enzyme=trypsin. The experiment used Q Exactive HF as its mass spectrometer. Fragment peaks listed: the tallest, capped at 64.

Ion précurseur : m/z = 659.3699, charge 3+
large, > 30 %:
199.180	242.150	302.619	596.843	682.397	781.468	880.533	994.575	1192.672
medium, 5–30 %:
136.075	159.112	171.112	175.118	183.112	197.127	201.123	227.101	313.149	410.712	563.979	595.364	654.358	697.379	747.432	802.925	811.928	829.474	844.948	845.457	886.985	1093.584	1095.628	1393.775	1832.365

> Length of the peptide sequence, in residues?
The peptide is 19 residues long.

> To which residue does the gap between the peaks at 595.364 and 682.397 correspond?
The residue mass of serine (S) is 87.032, which matches the gap of 87.033.

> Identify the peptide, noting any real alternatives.
* GALIEVSNPTNVVSHGLLR [99%]

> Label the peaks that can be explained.
175.118,y1
595.364,y5
682.397,y6
781.468,y7
880.533,y8
994.575,y9
1095.628,y10
1192.672,y11
596.843,y11^2
697.379,y13^2
242.150,b3
844.948,b17^2
802.925,y15-17^2
171.112,int. GL
313.149,int. NPT
845.457,b17^2 M+1

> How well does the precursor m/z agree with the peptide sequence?
m/z (calc) = 659.3690; error = +1.4 ppm.

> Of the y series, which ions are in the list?
y1, y5, y6, y7, y8, y9, y10, y11 and y13.

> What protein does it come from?
Carrier domain-containing protein (ASPBRDRAFT_145702, A0A1L9UYG6), residues 1533 to 1551.

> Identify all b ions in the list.
b3 and b17.